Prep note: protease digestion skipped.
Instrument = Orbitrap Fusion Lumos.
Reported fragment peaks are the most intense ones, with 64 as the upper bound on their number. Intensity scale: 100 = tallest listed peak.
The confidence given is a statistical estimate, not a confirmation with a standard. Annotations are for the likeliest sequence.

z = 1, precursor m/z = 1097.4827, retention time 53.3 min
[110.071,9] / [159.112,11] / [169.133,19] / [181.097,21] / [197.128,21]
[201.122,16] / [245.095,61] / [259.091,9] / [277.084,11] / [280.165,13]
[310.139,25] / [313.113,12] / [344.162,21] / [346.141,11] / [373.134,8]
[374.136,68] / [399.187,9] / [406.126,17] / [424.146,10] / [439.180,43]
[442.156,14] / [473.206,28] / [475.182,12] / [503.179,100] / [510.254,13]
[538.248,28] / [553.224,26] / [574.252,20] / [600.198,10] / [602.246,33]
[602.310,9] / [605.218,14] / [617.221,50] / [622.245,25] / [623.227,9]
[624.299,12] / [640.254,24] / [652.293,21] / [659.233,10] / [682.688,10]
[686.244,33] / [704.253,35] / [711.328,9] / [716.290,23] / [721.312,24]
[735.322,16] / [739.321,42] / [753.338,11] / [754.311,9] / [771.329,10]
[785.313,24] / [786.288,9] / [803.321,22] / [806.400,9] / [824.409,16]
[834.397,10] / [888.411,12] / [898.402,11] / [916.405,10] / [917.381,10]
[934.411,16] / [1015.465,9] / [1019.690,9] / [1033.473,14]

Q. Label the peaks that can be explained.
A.
197.128,b2+ +VP
344.162,b3+ +M(+15.99)
473.206,b4+ +E
602.246,b5+ +E
716.290,b6+ +N
803.321,b7+ +S
916.405,b8+ +I
934.411,y8-CH4SO+
280.165,b3-CH4SO+
538.248,b5-CH4SO+
652.293,b6-CH4SO+
739.321,b7-CH4SO+
785.313,b7-H2O+
786.288,b7-NH3+
898.402,b8-H2O+
169.133,a2+
574.252,a5+
888.411,a8+

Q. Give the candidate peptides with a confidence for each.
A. VPM(+15.99)EENSIY 99%

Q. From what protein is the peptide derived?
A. Docking protein 3 (DOK3, Q7L591, Homo sapiens), residues 200 to 208.

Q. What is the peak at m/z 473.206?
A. Peak at m/z 473.206, assigned b4+: the first 4 residues (VPME), charge 1+.